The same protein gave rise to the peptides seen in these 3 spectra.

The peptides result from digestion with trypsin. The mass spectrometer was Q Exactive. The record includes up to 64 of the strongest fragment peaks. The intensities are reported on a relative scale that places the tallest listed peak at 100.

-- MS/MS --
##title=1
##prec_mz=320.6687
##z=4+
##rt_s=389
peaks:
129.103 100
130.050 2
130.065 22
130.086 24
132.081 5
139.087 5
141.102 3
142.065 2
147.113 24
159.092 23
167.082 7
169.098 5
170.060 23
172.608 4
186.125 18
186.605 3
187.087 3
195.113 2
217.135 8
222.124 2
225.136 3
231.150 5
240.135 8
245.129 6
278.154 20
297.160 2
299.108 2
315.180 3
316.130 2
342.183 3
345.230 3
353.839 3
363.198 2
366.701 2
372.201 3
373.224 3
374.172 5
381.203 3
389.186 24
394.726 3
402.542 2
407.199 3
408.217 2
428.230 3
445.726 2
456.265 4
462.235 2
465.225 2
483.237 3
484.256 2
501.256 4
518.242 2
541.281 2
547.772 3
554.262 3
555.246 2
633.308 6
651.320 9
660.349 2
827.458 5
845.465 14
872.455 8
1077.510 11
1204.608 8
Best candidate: GKWEKPFEMK, 99%
Annotation: y1-H2O 129.10, y1-NH3 130.09, y1 147.11, y3-H2O 389.19, Imm-W 159.09, y2 278.15, b2 186.13, y8-NH3 1077.51, y5 651.32, internal-PF-CO 217.14, y9-H2O 1204.61, y5-H2O 633.31, internal-PF 245.13, b2-NH3 169.10, internal-PFE 374.17, internal-KPF 373.22, y8²⁺ 547.77, y3 407.20, b3²⁺ 186.61, y4 554.26, b4-H2O 483.24, b7-H2O²⁺ 428.23, b5²⁺ 315.18, y6-H2O²⁺ 381.20, b3 372.20, internal-WE 316.13, internal-WEKP 541.28, y7-H2O²⁺ 445.73, y9³⁺ 408.22

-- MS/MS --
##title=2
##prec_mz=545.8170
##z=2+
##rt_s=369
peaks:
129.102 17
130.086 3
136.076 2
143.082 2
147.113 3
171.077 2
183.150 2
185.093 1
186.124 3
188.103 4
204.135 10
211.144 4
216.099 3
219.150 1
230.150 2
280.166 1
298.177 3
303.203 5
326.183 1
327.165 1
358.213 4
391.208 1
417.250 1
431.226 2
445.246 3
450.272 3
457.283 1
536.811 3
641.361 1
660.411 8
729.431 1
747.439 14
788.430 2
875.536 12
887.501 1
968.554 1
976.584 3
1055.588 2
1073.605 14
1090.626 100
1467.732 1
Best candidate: NTKSPLFVGK, 99%
Annotation: parent 1090.63, y1-H2O 129.10, y7 747.44, y8 875.54, y2 204.14, y6 660.41, y3 303.20, internal-PLF 358.21, a2 188.10, y9 976.58, parent-H2O²⁺ 536.81, y4 450.27, internal-SPL 298.18, y1 147.11, internal-SPLF 445.25, b2 216.10, y2-H2O 186.12, y1-NH3 130.09, b4 431.23, b7 788.43, internal-SPL-H2O 280.17, internal-LFVG 417.25, b3-NH3 327.17, b6 641.36, b8 887.50, internal-PLFV 457.28, b3-H2O 326.18, y7-H2O 729.43

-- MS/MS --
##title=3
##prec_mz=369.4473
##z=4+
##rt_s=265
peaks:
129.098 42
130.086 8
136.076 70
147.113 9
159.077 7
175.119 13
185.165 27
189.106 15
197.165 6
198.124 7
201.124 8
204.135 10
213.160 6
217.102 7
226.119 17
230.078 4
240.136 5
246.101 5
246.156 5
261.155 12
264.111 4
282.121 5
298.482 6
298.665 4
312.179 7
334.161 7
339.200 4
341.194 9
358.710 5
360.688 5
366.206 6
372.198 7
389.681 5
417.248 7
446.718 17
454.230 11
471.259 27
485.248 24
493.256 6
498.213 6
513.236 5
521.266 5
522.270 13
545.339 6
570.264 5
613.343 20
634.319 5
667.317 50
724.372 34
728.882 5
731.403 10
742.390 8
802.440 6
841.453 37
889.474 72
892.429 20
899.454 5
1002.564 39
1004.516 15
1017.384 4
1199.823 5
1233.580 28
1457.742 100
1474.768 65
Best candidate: KINDYVEKGSHGK, 99%
Annotation: Imm-Y 136.08, parent 1474.77, y8 841.45, y7-H2O 724.37, y11 1233.58, b4 471.26, y5 485.25, y6 613.34, y9 1004.52, b4-NH3 454.23, y2 204.14, y3 341.19, y1 147.11, y1-NH3 130.09, y7 742.39, internal-GSH 282.12, b5 634.32, b3-NH3 339.20, internal-GSH-H2O 264.11, y6-NH3²⁺ 298.67
Probable second peptide in the scan: VLSAADKGNVK, 3+, precursor 367.88. Ions: b2 213.16, y4 417.25, y5 545.34, y7 731.40, y8 802.44, y9 889.47, y10 1002.56

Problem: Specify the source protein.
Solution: Alpha-1-antiproteinase (SERPINA1, P34955, Bos taurus).

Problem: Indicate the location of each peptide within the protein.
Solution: KINDYVEKGSHGK (178-190), GKWEKPFEMK (214-223), NTKSPLFVGK (400-409).

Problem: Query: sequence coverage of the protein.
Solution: The sequence coverage is 33 of 416 residues, equal to 8%.